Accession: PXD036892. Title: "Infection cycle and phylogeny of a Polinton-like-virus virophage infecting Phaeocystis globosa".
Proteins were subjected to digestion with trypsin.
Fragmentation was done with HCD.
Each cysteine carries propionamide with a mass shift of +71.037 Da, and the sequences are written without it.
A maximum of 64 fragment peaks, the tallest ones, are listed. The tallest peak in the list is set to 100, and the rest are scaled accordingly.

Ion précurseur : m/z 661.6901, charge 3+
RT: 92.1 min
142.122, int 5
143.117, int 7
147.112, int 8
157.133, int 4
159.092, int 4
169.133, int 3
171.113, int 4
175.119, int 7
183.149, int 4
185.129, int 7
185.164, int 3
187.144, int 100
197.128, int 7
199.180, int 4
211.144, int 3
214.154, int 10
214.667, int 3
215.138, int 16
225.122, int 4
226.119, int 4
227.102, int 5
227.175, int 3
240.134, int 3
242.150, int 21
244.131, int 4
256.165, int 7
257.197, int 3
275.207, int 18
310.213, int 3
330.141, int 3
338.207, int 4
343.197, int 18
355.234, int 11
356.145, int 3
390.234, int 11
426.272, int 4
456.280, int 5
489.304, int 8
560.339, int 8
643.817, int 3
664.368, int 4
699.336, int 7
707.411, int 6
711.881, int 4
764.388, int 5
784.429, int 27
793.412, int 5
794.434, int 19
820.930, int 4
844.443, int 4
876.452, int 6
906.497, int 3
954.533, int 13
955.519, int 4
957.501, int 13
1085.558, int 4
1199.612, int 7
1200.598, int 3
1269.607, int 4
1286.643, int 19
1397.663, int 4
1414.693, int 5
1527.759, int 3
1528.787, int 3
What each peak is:
143.12,internal-AV-28
147.11,y1
171.11,internal-AV
187.14,a2
197.13,b2-18
199.18,internal-LL-28
214.15,internal-IQ-28
215.14,b2
227.18,internal-LL
242.15,internal-IQ
244.13,internal-DK
257.20,y2-18
275.21,y2
330.14,internal-QSN
343.20,b3
355.23,internal-IQL
390.23,y3
456.28,b4
489.30,y4
560.34,y5
643.82,y11(2+)
699.34,y12-17(2+)
707.41,y6
764.39,y13(2+)
794.43,y7
820.93,y14(2+)
876.45,y15-17(2+)
957.50,y8
1085.56,y9
1199.61,y10
1269.61,y11-17
1286.64,y11
1397.66,y12-17
1414.69,y12
Proposed sequence: TIQLLQSNQYSFAVDKK [firm]
Mods: none | Elemental formula: C89H143N23O28 | Theoretical neutral mass: 1982.0473 Da | Error: +0.6 ppm | Intensity explained: 71% | Measured neutral mass: 1982.048 Da